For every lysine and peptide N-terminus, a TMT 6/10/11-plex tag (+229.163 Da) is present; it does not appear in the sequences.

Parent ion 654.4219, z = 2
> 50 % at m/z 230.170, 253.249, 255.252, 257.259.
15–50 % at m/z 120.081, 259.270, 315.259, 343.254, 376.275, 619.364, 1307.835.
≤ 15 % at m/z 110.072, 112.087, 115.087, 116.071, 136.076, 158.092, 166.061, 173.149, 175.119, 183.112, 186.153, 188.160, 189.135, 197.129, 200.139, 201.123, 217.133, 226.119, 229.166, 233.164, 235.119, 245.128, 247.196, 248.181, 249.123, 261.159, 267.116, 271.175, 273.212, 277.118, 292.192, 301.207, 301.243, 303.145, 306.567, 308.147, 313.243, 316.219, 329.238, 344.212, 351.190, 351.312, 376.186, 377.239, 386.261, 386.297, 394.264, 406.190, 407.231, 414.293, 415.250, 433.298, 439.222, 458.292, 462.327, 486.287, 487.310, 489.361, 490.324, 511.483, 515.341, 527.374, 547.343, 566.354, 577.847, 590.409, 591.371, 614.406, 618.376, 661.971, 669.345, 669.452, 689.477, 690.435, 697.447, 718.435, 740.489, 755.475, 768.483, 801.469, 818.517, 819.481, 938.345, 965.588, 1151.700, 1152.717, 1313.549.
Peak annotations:
376.275: y1 +K
489.361: y2 +L
590.409: y3 +T
689.477: y4 +V
818.517: y5 +E
965.588: y6 +F
343.254: b1 +I
490.324: b2 +F
619.364: b3 +E
718.435: b4 +V
819.481: b5 +T
801.469: b5-H2O
315.259: a1
462.327: a2
591.371: a3
690.435: a4
1307.835: precursor
376.186: int. FEV
120.081: immonium F
230.170: intact tag
Leading candidate: IFEVTLK (0.99)
Molecular formula: C57[13C]8H108N10[15N]2O15
Theoretical neutral mass: 1306.8266 Da
Error: +2.0 ppm
Matched intensity: 39%
From protein: W2 domain-containing protein (KIW84_033421, A0A9D4XVS8)
Residues: 248-254
Neutral mass: 1306.829 Da

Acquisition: Organism: Lathyrus oleraceus subsp. oleraceus. Recorded for this sample: material: seed protein isolate. Digestion: trypsin. Instrument | Q Exactive.